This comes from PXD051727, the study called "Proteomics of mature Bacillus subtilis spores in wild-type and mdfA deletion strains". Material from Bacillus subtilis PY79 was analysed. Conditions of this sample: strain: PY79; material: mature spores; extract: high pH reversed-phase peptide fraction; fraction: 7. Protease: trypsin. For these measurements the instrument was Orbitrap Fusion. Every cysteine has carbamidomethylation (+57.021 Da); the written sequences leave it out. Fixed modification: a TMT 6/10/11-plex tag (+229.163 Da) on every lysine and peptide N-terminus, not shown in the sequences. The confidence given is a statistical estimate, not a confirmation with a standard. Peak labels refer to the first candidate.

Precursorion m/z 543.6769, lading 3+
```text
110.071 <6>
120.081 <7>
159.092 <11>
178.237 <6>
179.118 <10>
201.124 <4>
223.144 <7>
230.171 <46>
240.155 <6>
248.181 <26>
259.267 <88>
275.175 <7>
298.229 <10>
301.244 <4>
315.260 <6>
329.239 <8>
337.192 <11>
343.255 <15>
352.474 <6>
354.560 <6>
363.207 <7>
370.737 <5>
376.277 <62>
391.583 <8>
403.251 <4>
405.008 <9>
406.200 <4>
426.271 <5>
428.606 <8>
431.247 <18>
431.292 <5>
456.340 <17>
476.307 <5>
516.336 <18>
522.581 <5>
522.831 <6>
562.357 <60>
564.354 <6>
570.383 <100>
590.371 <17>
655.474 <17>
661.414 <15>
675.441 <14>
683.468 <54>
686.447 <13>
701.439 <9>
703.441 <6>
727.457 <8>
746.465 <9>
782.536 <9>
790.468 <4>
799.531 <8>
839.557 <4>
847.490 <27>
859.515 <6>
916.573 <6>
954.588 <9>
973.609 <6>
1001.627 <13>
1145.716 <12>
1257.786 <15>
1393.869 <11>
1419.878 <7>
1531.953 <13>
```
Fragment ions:
376.28	y1
562.36	y2
675.44	y3
790.47	y4
847.49	y5
343.26	b1
456.34	b2
570.38	b3
683.47	b4
782.54	b5
839.56	b6
954.59	b7
315.26	a1
655.47	a4
159.09	W immonium
230.17	tag ion
Match: IINIVGN(+0.98)LWK (0.99)
Mods: deamidation on N7 | Theoretical neutral mass: 1628.0067 Da | Precursor error: +1.3 ppm | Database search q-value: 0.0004 | From protein: NADPH-dependent reductase BacG (bacG, P39644) | Protein positions: 136-145 | Species: Bacillus subtilis | Order not shown by the fragments: none